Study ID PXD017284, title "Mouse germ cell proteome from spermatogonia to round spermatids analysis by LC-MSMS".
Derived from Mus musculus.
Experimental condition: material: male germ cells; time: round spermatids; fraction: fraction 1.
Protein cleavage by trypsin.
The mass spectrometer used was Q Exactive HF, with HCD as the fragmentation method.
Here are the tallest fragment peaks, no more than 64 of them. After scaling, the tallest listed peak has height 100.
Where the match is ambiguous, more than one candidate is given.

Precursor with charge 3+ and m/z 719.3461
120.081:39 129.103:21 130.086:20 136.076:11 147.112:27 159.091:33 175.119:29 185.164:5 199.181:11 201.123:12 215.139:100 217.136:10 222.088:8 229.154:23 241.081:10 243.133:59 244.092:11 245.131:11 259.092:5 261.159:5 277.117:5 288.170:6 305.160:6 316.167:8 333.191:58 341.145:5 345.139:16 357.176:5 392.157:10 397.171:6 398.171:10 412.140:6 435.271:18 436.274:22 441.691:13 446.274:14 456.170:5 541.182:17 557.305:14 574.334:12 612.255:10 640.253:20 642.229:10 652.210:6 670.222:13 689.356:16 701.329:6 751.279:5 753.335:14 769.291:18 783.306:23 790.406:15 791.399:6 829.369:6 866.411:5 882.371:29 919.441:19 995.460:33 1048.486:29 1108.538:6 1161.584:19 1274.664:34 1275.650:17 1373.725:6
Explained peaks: y1 = 147.112, y2 = 333.191, y3 = 446.274, y4 = 574.334, y5 = 689.356, y6 = 790.406, y7 = 919.441, y8 = 1048.486, y9 = 1161.584, y10 = 1274.664, y11 = 1373.725, b2 = 243.133, b6 = 783.306, b6²⁺ = 392.157, b7 = 882.371, b7²⁺ = 441.691, b8 = 995.460, b9 = 1108.538, y1-H2O = 129.103, y1-NH3 = 130.086, y2-NH3 = 316.167, y4-NH3 = 557.305, a2 = 215.139, int(EE-H2O) = 241.081, int(DQ) = 244.092, int(EE) = 259.092, int(TDQ) = 345.139, int(DQL) = 357.176, int(C[Carbamidomethyl]NH) = 412.140, int(EC[Carbamidomethyl]NH) = 541.182, immonium W = 159.091
Suggested sequence: IEEC[Carbamidomethyl]NHVLIEETDQLWK
Confidence: secure, 99%
PTMs: carbamidomethylation on C4
Molecular formula: C94H146N24O32S
Monoisotopic mass: 2155.0256 Da
Matched intensity: 64%
Backbone bonds with an ion: 12 of 16
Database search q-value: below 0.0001
Species: Mus musculus
Order taken from the database: I1-E2, E3-H6